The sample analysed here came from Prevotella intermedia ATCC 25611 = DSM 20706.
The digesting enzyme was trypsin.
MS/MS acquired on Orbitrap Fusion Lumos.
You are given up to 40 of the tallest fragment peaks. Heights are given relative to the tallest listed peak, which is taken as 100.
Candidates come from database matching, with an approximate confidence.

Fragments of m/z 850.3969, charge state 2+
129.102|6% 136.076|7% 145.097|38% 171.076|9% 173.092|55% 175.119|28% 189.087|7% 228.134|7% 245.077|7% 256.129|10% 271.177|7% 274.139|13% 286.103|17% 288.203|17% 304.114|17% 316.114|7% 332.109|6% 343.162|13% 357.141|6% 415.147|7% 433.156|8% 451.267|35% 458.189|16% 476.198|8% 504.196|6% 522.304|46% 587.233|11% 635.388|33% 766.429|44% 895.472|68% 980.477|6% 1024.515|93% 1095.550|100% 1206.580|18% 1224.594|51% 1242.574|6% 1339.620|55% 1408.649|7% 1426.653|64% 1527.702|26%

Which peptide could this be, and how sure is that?
TATSDQ[Deamidated]AEEMLAYIR, almost certain

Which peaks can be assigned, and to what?
175.12 -> y1 +R; 288.20 -> y2 +I; 451.27 -> y3 +Y; 522.30 -> y4 +A; 635.39 -> y5 +L; 766.43 -> y6 +M; 895.47 -> y7 +E; 1024.52 -> y8 +E; 1095.55 -> y9 +A; 1224.59 -> y10 +Q[Deamidated]; 1339.62 -> y11 +D; 1426.65 -> y12 +S; 1527.70 -> y13 +T; 173.09 -> b2 +TA; 274.14 -> b3 +T; 476.20 -> b5 +SD; 271.18 -> y2-NH3; 1206.58 -> y10-H2O; 1408.65 -> y12-H2O; 256.13 -> b3-H2O; 343.16 -> b4-H2O; 458.19 -> b5-H2O; 587.23 -> b6-H2O; 145.10 -> a2; 171.08 -> internal-TS-H2O; 189.09 -> internal-TS; 245.08 -> internal-DQ[Deamidated]; 286.10 -> internal-TSD-H2O; 304.11 -> internal-TSD; 316.11 -> internal-DQ[Deamidated]A; 332.11 -> internal-SDQ[Deamidated]; 433.16 -> internal-TSDQ[Deamidated]; 136.08 -> Y immonium

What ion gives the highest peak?
The ion observed at m/z 1095.550 is y9. It represents the last 9 residues (AEEMLAYIR), charge 1+.

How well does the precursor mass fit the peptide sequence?
The m/z calculates to 850.3958, so the error is +1.3 ppm.